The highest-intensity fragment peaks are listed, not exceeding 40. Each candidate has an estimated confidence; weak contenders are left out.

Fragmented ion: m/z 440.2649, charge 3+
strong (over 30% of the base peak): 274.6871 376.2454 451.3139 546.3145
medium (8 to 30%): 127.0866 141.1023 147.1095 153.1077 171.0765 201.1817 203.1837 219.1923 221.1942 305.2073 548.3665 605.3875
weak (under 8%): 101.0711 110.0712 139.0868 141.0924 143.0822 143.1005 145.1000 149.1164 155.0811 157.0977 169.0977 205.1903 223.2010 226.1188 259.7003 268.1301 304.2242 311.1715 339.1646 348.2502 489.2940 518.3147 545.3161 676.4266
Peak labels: y1 = 451.3139; y2 = 548.3665; y2^2+ = 274.6871; y3 = 605.3875; y4 = 676.4266; b2 = 489.2940; b3 = 546.3145; a3 = 518.3147; internal PG-CO = 127.0866; internal PA-CO = 141.1023; internal PG = 155.0811; internal PA = 169.0977; internal GPA = 226.1188
Sequence: (itraq8)-SPGPAGPK(itraq8)
Est. probability: 0.99
Competing matches: none
Elemental formula: C45[13C]14H99N15[15N]2O16
Theoretical neutral mass: 1317.7866 Da
Mass error: -10.4 ppm
Matched intensity: 50%
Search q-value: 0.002
Precursor neutral mass: 1317.773 Da
Order not shown by the fragments: S1-P2

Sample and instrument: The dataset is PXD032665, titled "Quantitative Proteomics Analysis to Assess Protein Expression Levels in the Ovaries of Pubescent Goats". Source species: Capra hircus. The proteins underwent trypsin digestion. Source instrument: Q Exactive HF.